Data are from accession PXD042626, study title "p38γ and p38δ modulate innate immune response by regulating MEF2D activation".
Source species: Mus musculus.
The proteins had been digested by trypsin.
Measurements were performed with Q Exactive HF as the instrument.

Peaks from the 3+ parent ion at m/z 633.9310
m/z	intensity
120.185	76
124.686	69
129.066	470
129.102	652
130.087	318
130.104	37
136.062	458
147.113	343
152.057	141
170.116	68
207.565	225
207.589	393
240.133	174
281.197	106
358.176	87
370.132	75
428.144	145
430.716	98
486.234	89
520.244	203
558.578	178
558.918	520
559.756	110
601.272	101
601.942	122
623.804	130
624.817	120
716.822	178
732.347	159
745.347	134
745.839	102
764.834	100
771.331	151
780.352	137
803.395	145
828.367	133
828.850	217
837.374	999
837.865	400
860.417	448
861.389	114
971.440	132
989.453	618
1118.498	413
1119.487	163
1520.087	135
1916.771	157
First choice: GADS[Phospho]GGEKEEGANREGEK
Assignment confidence: 99%
Modifications: phosphorylation on S4
Formula: C70H115N24O36P
Calculated monoisotopic mass: 1898.7643 Da
Matched intensity: 53%
Backbone bonds with an ion: 9 of 17
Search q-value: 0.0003
Neutral mass: 1898.771 Da
Order taken from the database: G1-A2, G5-E7, A12-E17
Matched peaks: 837.374 y(16)-98(2+) | 129.102 y(1)-18 | 989.453 y(9) | 129.066 b(2) | 860.417 y(8) | 1118.498 y(10) | 147.113 y(1) | 130.087 y(1)-17 | 828.850 y(15)(2+) | 803.395 y(7) | 745.347 y(14)(2+) | 971.440 y(9)-18 | 623.804 y(11)(2+) | 559.756 y(10)(2+) | 601.272 p-98(3+) | 430.716 y(8)(2+) | 486.234 y(9)-18(2+) | 358.176 y(6)-17(2+) | 370.132 b(5)-98 | 130.104 y(1)-18 iso1